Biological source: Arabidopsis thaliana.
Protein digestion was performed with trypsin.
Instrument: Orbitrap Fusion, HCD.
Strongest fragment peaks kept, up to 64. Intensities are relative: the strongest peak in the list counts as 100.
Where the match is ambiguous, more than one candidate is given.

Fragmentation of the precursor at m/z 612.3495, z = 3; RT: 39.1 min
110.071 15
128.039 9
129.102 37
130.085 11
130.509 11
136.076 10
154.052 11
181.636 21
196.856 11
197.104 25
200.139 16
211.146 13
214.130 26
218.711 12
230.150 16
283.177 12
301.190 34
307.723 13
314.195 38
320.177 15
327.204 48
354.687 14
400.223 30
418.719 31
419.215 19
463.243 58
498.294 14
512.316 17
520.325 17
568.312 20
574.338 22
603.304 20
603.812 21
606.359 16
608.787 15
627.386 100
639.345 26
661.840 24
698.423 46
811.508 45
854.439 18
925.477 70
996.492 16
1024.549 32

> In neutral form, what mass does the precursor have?
Evaluating 3 × (m/z − 1.00728) gives 1834.027 Da.

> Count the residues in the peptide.
19 amino acid residues.

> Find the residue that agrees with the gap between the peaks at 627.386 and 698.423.
A residue mass of 71.037, that of alanine (A), matches the observed gap of 71.037.

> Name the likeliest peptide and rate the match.
KGVDPAASQAVLAPTKPGK
Confidence in the match: 99%
Other possibilities: nothing close

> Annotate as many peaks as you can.
y3 301.190, y6 627.386, y6^2 314.195, y7 698.423, y8 811.508, b4 400.223, b6 568.312, b7 639.345, b7^2 320.177, b9 854.439, b10 925.477, b10^2 463.243, b11 1024.549, y1-18 129.102, y1-17 130.085, y3-18 283.177, y5-18 512.316, b8-18^2 354.687, b9-18^2 418.719, b9-17^2 419.215, internal-TK 230.150, internal-PTK 327.204

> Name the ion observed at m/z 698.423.
Peak at m/z 698.423, assigned y7: the last 7 residues (APTKPGK), charge 1+.